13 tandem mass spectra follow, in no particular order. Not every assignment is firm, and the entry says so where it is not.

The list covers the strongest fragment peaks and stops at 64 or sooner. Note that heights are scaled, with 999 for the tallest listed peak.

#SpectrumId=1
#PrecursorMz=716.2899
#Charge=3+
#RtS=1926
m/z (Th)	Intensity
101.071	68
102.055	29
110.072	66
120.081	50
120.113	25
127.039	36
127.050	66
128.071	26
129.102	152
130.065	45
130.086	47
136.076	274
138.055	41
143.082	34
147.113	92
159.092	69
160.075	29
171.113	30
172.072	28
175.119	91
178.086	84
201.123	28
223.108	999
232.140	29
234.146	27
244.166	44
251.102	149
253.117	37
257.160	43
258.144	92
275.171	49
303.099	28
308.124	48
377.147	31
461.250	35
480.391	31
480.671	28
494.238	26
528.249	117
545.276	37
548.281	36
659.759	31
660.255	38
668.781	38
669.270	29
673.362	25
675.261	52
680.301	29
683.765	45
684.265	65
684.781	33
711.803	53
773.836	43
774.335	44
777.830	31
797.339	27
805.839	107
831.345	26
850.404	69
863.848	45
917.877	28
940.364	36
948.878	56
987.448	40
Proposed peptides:
  SYGNN(+0.98)GMSSNM(+15.99)HSTNSWQK, moderate, 75%
  SYGN(+0.98)NGMSSNM(+15.99)HSTNSWQK, very low, 10%
Species: Drosophila melanogaster
Observed mass: 2145.848 Da
Peak assignments (best match): 101.071 is Imm-Q; 110.072 is Imm-H; 129.102 is y1-H2O+; 130.086 is y1-NH3+; 136.076 is Imm-Y; 147.113 is y1+; 159.092 is Imm-W; 172.072 is internal GN; 223.108 is a2+; 251.102 is b2+; 257.160 is y2-H2O+; 258.144 is y2-NH3+; 275.171 is y2+; 308.124 is b3+; 461.250 is y3+; 494.238 is y8++; 548.281 is y4+; 711.803 is y12++; 773.836 is y14-CH4SO++; 774.335 is y14-CH4SO++ isotope; 805.839 is y14++; 850.404 is y7+; 940.364 is y17-NH3++; 948.878 is y17++

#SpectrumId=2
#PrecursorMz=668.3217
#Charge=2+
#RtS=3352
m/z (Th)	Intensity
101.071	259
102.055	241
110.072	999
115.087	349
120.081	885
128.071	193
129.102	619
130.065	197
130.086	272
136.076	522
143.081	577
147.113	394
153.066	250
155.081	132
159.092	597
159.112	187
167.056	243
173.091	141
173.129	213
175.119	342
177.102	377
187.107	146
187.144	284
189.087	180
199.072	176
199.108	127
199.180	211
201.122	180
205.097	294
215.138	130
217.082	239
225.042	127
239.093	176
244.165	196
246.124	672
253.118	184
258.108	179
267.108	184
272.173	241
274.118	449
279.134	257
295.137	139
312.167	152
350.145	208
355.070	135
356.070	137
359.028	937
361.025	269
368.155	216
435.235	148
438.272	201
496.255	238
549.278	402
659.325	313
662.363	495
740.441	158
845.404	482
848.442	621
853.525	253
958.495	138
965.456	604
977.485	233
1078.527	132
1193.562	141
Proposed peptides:
  AADTEWINRPY, very high, 99%
Mass error: +2.5 ppm
Explained intensity: 25%
Observed mass: 1334.629 Da
Peak assignments: 102.055 is Imm-E; 115.087 is a2+; 136.076 is Imm-Y; 143.081 is b2+; 159.092 is Imm-W; 258.108 is b3+; 279.134 is y2+; 435.235 is y3+; 549.278 is y4+; 662.363 is y5+; 848.442 is y6+; 977.485 is y7+; 1078.527 is y8+; 1193.562 is y9+

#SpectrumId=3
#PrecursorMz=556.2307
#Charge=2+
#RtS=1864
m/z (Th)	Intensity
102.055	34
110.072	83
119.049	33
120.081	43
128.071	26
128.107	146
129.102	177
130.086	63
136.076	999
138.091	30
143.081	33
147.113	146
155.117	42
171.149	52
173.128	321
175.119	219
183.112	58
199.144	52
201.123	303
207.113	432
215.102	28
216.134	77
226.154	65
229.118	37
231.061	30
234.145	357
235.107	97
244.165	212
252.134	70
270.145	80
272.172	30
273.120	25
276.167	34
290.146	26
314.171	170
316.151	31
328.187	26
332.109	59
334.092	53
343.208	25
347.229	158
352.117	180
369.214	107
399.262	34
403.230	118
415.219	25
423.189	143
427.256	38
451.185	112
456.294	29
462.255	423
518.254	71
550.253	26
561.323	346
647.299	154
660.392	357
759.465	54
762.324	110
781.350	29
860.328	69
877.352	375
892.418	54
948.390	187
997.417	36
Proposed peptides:
  YAN(+0.98)DEDLDR, very high, 99%
Mass error: +0.3 ppm
Explained intensity: 36%
Species: Drosophila melanogaster
Observed mass: 1110.447 Da
Peak assignments: 102.055 is Imm-E; 136.076 is Imm-Y; 175.119 is y1+; 207.113 is a2+; 235.107 is b2+; 273.120 is y2-NH3+; 290.146 is y2+; 403.230 is y3+; 518.254 is y4+; 647.299 is y5+; 762.324 is y6+; 860.328 is y7-NH3+; 877.352 is y7+; 948.390 is y8+

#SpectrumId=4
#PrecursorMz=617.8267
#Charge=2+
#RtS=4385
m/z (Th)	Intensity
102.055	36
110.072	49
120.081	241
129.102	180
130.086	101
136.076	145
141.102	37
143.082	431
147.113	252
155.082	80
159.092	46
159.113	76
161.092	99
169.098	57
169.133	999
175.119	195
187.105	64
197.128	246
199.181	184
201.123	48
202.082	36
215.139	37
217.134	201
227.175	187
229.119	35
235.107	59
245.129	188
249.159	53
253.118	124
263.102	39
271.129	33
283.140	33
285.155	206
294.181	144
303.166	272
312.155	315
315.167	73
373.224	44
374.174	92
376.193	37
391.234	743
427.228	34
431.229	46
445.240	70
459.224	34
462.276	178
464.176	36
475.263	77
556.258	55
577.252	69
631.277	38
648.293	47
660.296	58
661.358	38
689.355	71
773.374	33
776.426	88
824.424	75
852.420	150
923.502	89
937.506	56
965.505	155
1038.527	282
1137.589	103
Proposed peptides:
  PVDFSNLAPFK, very high, 99%
Mass error: -0.4 ppm
Explained intensity: 59%
Species: Drosophila melanogaster
Observed mass: 1233.639 Da
Peak assignments: 120.081 is Imm-F; 129.102 is y1-H2O+; 130.086 is y1-NH3+; 141.102 is internal AP-CO; 147.113 is y1+; 169.098 is internal AP; 169.133 is a2+; 197.128 is b2+; 202.082 is internal SN; 217.134 is internal PF-CO; 235.107 is internal FS; 245.129 is internal PF; 263.102 is internal DF; 294.181 is y2+; 312.155 is b3+; 315.167 is internal SNL; 373.224 is y3-H2O+; 391.234 is y3+; 431.229 is a4+; 445.240 is y4-NH3+; 459.224 is b4+; 462.276 is y4+; 464.176 is internal DFSN; 660.296 is b6+; 773.374 is b7+; 776.426 is y7+; 923.502 is y8+; 1038.527 is y9+; 1137.589 is y10+

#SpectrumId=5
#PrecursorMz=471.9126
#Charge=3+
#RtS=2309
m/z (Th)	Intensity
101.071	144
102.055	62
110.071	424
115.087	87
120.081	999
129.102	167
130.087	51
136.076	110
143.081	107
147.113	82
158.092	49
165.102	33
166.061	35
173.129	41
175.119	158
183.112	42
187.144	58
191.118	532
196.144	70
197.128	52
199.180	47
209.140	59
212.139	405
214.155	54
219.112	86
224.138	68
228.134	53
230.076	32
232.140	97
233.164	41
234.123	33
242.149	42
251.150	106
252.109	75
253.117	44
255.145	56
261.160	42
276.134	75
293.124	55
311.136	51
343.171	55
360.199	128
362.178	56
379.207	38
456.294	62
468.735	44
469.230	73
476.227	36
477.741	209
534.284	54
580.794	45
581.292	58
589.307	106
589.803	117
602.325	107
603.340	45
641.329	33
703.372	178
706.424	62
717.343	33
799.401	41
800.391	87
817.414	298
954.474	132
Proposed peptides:
  AFQLHNTELQGR, very high, 99%
Mass error: -0.1 ppm
Explained intensity: 66%
Observed mass: 1412.716 Da
Peak assignments: 101.071 is Imm-Q; 102.055 is Imm-E; 110.071 is Imm-H; 120.081 is Imm-F; 158.092 is y1-NH3+; 175.119 is y1+; 191.118 is a2+; 214.155 is internal QL-CO; 219.112 is b2+; 232.140 is y2+; 242.149 is internal QL; 251.150 is internal LH; 252.109 is internal HN; 276.134 is internal FQ; 343.171 is y3-NH3+; 360.199 is y3+; 379.207 is internal QLH; 468.735 is y8-H2O++; 469.230 is y8-NH3++; 477.741 is y8++; 534.284 is y9++; 589.307 is y10-H2O++; 589.803 is y10-NH3++; 602.325 is y5+; 703.372 is y6+; 799.401 is y7-H2O+; 800.391 is y7-NH3+; 817.414 is y7+; 954.474 is y8+

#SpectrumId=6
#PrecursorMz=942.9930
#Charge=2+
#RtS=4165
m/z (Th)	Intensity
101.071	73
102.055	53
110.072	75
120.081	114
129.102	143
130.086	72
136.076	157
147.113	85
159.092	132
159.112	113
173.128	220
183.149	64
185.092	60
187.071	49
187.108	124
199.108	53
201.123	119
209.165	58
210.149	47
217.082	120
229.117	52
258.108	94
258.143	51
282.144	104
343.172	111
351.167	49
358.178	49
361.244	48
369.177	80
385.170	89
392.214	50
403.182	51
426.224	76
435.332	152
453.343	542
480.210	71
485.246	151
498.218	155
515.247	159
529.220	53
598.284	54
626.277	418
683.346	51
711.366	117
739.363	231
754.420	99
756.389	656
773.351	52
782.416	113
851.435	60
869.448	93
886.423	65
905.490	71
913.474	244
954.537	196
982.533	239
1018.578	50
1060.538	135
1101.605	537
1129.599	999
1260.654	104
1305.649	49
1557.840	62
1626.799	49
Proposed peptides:
  TVGETETFLTSNEITIK isolated at M+2, moderate, 80%
Observed mass: 1883.971 Da (M+2 peak)
Peak assignments: 102.055 is Imm-E; 120.081 is Imm-F; 129.102 is y1-H2O+; 130.086 is y1-NH3+; 147.113 is y1+; 173.128 is a2+; 201.123 is b2+; 258.143 is b3+; 361.244 is y3+; 369.177 is b4-H2O+; 905.490 is y8+; 1018.578 is y9+

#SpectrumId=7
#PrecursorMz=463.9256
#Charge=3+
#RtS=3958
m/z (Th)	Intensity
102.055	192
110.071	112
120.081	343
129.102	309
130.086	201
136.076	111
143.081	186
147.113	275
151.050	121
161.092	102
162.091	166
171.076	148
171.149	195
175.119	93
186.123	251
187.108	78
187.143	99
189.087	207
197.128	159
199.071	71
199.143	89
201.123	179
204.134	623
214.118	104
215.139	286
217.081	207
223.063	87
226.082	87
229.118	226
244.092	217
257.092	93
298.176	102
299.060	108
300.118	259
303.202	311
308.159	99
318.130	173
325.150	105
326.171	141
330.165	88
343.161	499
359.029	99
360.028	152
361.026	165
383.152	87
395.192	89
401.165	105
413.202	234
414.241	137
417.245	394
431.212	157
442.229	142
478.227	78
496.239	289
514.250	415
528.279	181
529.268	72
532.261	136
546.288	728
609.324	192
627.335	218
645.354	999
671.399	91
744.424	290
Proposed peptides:
  TSELTLVVENVGK isolated at M+1, very high, 99%
Explained intensity: 64%
Species: Drosophila melanogaster
Observed mass: 1388.755 Da (M+1 peak)
Peak assignments: 102.055 is Imm-E; 129.102 is y1-H2O+; 130.086 is y1-NH3+; 147.113 is y1+; 161.092 is a2+; 171.076 is b2-H2O+; 171.149 is internal VV-CO; 186.123 is y2-H2O+; 187.108 is y2-NH3+; 187.143 is internal LT-CO; 189.087 is b2+; 197.128 is internal LT-H2O; 199.071 is internal SE-H2O; 199.143 is internal VV; 201.123 is internal VE-CO; 204.134 is y2+; 214.118 is internal NV; 215.139 is internal LT; 217.081 is internal SE; 226.082 is internal EN-H2O; 229.118 is internal VE; 244.092 is internal EN; 300.118 is b3-H2O+; 303.202 is y3+; 318.130 is b3+; 325.150 is internal VEN-H2O; 330.165 is internal SEL; 343.161 is internal VEN; 413.202 is b4-H2O+; 417.245 is y4+; 431.212 is b4+; 442.229 is internal VVEN; 514.250 is b5-H2O+; 528.279 is y5-H2O+; 532.261 is b5+; 546.288 is y5+; 627.335 is b6-H2O+

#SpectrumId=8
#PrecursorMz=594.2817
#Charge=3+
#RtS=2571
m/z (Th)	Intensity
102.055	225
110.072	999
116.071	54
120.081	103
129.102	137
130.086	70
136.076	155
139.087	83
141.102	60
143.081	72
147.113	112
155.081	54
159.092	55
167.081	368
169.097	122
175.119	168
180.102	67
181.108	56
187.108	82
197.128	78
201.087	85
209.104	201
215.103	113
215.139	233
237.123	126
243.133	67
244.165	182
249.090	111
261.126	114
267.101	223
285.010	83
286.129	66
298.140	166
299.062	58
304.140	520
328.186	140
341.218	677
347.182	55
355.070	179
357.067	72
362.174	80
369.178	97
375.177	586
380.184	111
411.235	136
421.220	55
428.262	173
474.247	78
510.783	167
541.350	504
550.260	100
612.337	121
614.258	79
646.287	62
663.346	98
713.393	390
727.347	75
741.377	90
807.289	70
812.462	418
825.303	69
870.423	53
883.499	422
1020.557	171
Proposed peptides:
  ELPAEAN(+0.98)GGAEEAAEPPK, high, 85%
Mass error: +3.9 ppm
Explained intensity: 18%
Species: Drosophila melanogaster
Observed mass: 1779.823 Da
Peak assignments: 102.055 is a1+; 129.102 is y1-H2O+; 130.086 is y1-NH3+; 147.113 is y1+; 215.139 is a2+; 243.133 is b2+; 244.165 is y2+; 341.218 is y3+; 612.337 is y6+; 741.377 is y7+; 870.423 is y8+

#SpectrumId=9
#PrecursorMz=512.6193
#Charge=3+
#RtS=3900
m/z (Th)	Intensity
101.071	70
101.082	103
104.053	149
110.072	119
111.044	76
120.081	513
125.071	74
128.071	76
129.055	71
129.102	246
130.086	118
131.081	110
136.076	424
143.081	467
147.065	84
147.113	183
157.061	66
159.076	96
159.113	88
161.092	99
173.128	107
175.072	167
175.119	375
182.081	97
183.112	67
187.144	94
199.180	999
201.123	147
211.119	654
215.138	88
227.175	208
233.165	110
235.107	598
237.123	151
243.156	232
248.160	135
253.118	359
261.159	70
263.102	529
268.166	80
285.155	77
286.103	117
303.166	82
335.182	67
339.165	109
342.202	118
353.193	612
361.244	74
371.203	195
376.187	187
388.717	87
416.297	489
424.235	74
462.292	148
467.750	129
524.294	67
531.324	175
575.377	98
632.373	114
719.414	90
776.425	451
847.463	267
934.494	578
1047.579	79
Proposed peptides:
  LIDFLSAGSTN(+0.98)LKR, very high, 99%
Mass error: +0.4 ppm
Explained intensity: 38%
Observed mass: 1534.836 Da
Peak assignments: 120.081 is Imm-F; 175.119 is y1+; 199.180 is a2+; 227.175 is b2+; 342.202 is b3+; 376.187 is internal IDF; 388.717 is y7++; 416.297 is y3+; 424.235 is y8++; 467.750 is y9++; 524.294 is y10++; 531.324 is y4+; 632.373 is y5+; 776.425 is y7+; 847.463 is y8+; 934.494 is y9+; 1047.579 is y10+

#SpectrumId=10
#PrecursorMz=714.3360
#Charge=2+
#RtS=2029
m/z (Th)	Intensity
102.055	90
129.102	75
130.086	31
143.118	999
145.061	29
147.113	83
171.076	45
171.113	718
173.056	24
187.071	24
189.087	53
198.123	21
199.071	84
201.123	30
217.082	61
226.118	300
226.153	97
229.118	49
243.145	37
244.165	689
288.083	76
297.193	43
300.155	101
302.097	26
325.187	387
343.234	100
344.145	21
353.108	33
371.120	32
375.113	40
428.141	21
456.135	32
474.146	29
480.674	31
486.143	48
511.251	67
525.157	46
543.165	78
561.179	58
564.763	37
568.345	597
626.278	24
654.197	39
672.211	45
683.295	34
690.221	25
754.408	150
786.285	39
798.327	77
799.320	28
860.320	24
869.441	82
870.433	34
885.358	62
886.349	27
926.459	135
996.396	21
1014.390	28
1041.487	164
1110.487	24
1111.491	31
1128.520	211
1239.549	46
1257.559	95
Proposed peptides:
  AVESN(+0.98)GDGEPQVPK, very high, 99%
Mass error: -0.1 ppm
Explained intensity: 84%
Species: Drosophila melanogaster
Observed mass: 1426.657 Da
Peak assignments: 102.055 is Imm-E; 129.102 is y1-H2O+; 130.086 is y1-NH3+; 143.118 is a2+; 145.061 is internal N(+0.98)G-CO; 147.113 is y1+; 171.113 is b2+; 173.056 is internal N(+0.98)G; 187.071 is internal GE; 189.087 is internal ES-CO; 198.123 is internal PQ-CO; 199.071 is internal ES-H2O; 201.123 is internal VE-CO; 217.082 is internal ES; 226.118 is internal PQ; 226.153 is y2-H2O+; 229.118 is internal VE; 244.165 is y2+; 288.083 is internal N(+0.98)GD; 300.155 is b3+; 302.097 is internal DGE; 325.187 is internal PQV; 343.234 is y3+; 375.113 is internal SN(+0.98)GD; 564.763 is y11++; 568.345 is y5+; 754.408 is y7+; 860.320 is b9+; 869.441 is y8+; 926.459 is y9+; 1041.487 is y10+; 1111.491 is y11-NH3+; 1128.520 is y11+; 1239.549 is y12-H2O+; 1257.559 is y12+

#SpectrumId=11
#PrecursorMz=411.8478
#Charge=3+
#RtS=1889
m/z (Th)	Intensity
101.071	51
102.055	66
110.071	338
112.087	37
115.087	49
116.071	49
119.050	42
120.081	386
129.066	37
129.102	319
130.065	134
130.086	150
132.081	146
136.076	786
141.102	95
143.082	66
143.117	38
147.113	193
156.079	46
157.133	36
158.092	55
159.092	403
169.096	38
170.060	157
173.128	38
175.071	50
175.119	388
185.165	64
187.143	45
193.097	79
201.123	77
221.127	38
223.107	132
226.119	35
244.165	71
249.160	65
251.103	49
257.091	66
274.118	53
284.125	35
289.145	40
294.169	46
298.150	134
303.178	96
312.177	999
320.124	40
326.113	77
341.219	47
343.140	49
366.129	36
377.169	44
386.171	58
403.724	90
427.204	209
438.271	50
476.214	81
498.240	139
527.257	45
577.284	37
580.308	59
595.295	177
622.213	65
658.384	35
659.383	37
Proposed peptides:
  WSSYDPAN(+0.98)HR, very high, 99%
Mass error: +0.4 ppm
Explained intensity: 55%
Species: Drosophila melanogaster
Observed mass: 1232.522 Da
Peak assignments: 110.071 is Imm-H; 112.087 is Imm-R-NH3; 136.076 is Imm-Y; 141.102 is internal PA-CO; 158.092 is y1-NH3+; 159.092 is Imm-W; 169.096 is internal PA; 175.071 is internal SS; 175.119 is y1+; 223.107 is internal SY-CO; 251.103 is internal SY; 274.118 is b2+; 284.125 is internal DPA; 294.169 is y2-H2O+; 298.150 is y5++; 312.177 is y2+; 343.140 is b3-H2O+; 366.129 is internal SYD; 427.204 is y3+; 498.240 is y4+; 595.295 is y5+

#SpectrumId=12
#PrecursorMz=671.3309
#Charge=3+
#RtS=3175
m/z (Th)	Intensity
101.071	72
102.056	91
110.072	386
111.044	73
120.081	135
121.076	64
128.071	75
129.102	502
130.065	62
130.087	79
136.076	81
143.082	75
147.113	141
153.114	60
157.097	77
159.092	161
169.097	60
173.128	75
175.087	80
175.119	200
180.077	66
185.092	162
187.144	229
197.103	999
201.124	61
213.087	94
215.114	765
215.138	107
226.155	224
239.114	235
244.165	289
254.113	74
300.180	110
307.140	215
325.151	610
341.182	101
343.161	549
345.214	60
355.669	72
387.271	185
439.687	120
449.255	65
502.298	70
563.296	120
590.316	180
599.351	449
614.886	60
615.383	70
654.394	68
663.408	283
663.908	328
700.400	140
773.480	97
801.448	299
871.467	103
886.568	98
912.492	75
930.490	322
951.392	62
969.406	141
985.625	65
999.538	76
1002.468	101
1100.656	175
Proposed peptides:
  HTPLNM(+15.99)SN(+0.98)GIETTPDLVR, high, 90%
Mass error: +1.4 ppm
Explained intensity: 26%
Observed mass: 2010.971 Da
Peak assignments: 102.056 is Imm-E; 110.072 is Imm-H; 175.119 is y1+; 239.114 is b2+; 300.180 is y5++; 355.669 is b6++; 387.271 is y3+; 449.255 is b4+; 502.298 is y4+; 563.296 is b5+; 599.351 is y5+; 700.400 is y6+; 801.448 is y7+; 930.490 is y8+; 951.392 is b9-H2O+; 969.406 is b9+

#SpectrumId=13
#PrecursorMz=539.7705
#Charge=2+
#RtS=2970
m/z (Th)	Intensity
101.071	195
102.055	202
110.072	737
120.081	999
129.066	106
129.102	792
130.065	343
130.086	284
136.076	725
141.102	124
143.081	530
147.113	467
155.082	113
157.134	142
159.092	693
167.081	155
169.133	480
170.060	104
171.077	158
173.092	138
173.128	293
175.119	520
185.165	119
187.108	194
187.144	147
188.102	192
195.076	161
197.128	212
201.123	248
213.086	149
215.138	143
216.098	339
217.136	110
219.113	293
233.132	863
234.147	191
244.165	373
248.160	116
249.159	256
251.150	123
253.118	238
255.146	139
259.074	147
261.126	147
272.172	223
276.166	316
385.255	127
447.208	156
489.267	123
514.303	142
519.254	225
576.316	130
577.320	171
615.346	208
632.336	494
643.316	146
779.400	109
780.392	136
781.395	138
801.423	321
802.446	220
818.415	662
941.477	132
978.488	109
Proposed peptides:
  M(+15.99)LWLNETR, very high, 99%
Mass error: -1.2 ppm
Explained intensity: 26%
Species: Drosophila melanogaster
Observed mass: 1077.526 Da
Peak assignments: 102.055 is Imm-E; 159.092 is Imm-W; 175.119 is y1+; 197.128 is b2-CH4SO+; 233.132 is a2+; 261.126 is b2+; 276.166 is y2+; 447.208 is b3+; 519.254 is y4+; 632.336 is y5+; 818.415 is y6+

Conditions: The analysed material came from Drosophila melanogaster. The protease used was trypsin. MS/MS on Q Exactive, fragmentation by HCD.